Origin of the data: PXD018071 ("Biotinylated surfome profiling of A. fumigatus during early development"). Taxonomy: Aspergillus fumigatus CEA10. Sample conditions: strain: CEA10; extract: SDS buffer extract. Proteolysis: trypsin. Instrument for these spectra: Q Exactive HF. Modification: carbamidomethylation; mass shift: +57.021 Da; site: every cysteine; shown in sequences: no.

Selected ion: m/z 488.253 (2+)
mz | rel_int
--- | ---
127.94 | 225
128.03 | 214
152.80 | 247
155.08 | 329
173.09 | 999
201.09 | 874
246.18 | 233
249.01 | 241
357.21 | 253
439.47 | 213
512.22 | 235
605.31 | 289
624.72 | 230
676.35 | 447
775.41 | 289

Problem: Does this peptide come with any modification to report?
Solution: Modifications to report: none.

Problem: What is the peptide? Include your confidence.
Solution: AEVATEEVK, 99%

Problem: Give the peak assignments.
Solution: a2+ (173.09); b2+ (201.09); y2+ (246.18); y3-H2O+ (357.21); y5+ (605.31); y6+ (676.35); y7+ (775.41)

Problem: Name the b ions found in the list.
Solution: b2.

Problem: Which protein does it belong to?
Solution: Alpha-S2-casein (CSN1S2, P02663, Bos taurus), residues 77 to 85.

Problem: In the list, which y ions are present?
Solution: y2, y5, y6 and y7.

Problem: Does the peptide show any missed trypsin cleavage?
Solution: The peptide contains none.